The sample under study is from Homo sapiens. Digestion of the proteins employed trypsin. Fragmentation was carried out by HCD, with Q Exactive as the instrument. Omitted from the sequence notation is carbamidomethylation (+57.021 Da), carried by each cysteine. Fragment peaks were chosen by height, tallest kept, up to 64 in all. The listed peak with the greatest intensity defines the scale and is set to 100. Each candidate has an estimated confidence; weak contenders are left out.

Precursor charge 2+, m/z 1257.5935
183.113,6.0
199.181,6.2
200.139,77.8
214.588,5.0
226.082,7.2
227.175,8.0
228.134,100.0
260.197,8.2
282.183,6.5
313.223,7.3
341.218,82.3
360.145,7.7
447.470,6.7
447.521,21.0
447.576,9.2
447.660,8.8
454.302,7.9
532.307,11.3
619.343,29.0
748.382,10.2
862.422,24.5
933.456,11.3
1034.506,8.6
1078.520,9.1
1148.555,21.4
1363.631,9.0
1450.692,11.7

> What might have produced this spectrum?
{"NILITTNM[Oxidation]M[Oxidation]SSQNTANESSNALK": 0.99}

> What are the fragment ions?
199.18: IL-28 internal, 200.14: a2, 227.18: IL internal, 228.13: b2, 260.20: y2, 313.22: a3, 341.22: b3, 454.30: b4, 532.31: y5, 619.34: y6, 748.38: y7, 862.42: y8, 933.46: y9, 1034.51: y10, 1148.56: y11, 1363.63: y13, 1450.69: y14

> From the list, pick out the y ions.
y2, y5, y6, y7, y8, y9, y10, y11, y13 and y14.

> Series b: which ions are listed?
b2, b3 and b4.

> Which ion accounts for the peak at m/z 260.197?
The peak at m/z 260.197 is the ion y2, which here means the last 2 residues (LK), charge 1+.

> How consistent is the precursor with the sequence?
Theory gives m/z 1257.5942; the error is then -0.5 ppm.